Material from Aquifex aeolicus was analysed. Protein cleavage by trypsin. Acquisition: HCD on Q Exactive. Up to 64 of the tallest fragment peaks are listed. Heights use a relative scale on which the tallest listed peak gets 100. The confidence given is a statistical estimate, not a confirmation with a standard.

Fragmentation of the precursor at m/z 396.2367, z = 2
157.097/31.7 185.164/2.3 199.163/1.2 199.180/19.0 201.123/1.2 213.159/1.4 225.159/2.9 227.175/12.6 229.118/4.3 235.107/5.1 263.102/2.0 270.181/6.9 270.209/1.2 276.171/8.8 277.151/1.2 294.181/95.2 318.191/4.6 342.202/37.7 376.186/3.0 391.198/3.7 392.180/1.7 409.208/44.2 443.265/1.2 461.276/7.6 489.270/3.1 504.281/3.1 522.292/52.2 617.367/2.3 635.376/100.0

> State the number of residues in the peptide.
Its length is 7 residues.

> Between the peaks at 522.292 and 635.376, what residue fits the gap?
The gap amounts to 113.084; the matching residue is leucine or isoleucine (L/I) at residue mass 113.084.

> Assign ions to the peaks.
b_2: 157.097
internal VL-CO: 185.164
internal LL-CO: 199.180
internal LD-CO: 201.123
internal VL: 213.159
internal LL: 227.175
internal LD: 229.118
internal DF-CO: 235.107
internal DF: 263.102
b_3: 270.181
y_2-H2O: 276.171
y_2-NH3: 277.151
y_2: 294.181
y_5 2+: 318.191
internal LLD: 342.202
internal LDF: 376.186
y_3-H2O: 391.198
y_3-NH3: 392.180
y_3: 409.208
internal LLDF: 489.270
y_4-H2O: 504.281
y_4: 522.292
y_5-H2O: 617.367
y_5: 635.376

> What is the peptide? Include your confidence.
GVLLDFK
Confidence: good

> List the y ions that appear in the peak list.
y2, y3, y4 and y5.

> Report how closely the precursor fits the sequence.
Error in ppm: -0.1 (calculated m/z 396.2367).